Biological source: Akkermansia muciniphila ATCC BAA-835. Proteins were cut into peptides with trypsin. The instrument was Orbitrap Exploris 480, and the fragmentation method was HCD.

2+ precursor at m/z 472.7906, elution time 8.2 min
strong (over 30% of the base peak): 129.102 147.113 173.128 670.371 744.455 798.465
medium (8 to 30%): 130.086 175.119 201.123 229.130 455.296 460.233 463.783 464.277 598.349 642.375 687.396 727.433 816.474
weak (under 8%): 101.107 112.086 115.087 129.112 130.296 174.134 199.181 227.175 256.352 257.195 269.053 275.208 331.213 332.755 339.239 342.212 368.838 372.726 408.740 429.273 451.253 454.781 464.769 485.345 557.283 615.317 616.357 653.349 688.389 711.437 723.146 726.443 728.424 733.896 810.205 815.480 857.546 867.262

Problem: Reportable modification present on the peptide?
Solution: No, none.

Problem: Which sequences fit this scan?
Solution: {"SLCRPLKK": "99%"}

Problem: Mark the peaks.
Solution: [(101.107, "imm K"), (112.086, "imm R-NH3"), (129.102, "y1-H2O"), (129.112, "imm R"), (130.086, "y1-NH3"), (147.113, "y1"), (173.128, "a2"), (174.134, "a2 isotope"), (201.123, "b2"), (257.195, "y2-H2O"), (275.208, "y2"), (339.239, "int PLK"), (429.273, "y7^2+"), (460.233, "b4"), (463.783, "prec-H2O^2+"), (464.277, "prec-NH3^2+"), (485.345, "y4"), (557.283, "b5"), (642.375, "a6"), (653.349, "b6-NH3"), (670.371, "b6"), (727.433, "y6-NH3"), (744.455, "y6"), (798.465, "b7"), (857.546, "y7")]

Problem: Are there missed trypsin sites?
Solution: Yes: after K7 (1 in all).